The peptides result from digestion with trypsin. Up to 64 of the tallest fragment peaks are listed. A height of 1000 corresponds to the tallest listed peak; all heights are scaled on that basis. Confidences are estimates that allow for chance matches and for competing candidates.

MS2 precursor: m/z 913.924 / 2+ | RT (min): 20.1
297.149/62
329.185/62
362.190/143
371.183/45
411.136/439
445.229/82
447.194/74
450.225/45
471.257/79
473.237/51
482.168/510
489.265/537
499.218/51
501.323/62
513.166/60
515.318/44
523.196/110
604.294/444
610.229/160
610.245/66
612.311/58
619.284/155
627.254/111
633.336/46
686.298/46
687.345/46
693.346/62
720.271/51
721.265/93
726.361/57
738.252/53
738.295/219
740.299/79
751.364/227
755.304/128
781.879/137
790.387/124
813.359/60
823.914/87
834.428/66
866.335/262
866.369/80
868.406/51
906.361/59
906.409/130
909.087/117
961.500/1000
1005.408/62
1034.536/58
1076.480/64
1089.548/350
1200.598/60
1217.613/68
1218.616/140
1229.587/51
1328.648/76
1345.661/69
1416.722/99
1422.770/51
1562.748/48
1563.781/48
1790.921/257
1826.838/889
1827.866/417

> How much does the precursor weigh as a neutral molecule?
Mass (neutral) 1825.833 Da, computed as (m/z − 1.00728) × 2.

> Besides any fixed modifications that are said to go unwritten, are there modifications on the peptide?
Affirmative: carbamidomethylation on C2.

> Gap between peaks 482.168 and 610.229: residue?
Observed 128.061, residue mass 128.059, matched to glutamine (Q).

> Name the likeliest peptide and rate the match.
SC[Carbamidomethyl]YAQQQPIFDPSASK (prob. 0.99)

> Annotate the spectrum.
y9 961.500
precursor 1826.838
y5 489.265
b4 482.168
y6 604.294
b3 411.136
y10 1089.548
b7 866.335
y7 751.364
b6 738.295
b5 610.229
y14-17(2+) 781.879
y14(2+) 790.387
C[Carbamidomethyl]YAQ internal 523.196
y13 1416.722
b6-17 721.265
y5-18 471.257
y12-17 1328.648
y12 1345.661
y11 1217.613
b9 1076.480
y11-17 1200.598
PIFD internal 473.237
b6-18 720.271
y14-17 1562.748

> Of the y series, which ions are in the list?
y5, y6, y7, y9, y10, y11, y12, y13 and y14.

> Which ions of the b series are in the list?
b3, b4, b5, b6, b7 and b9.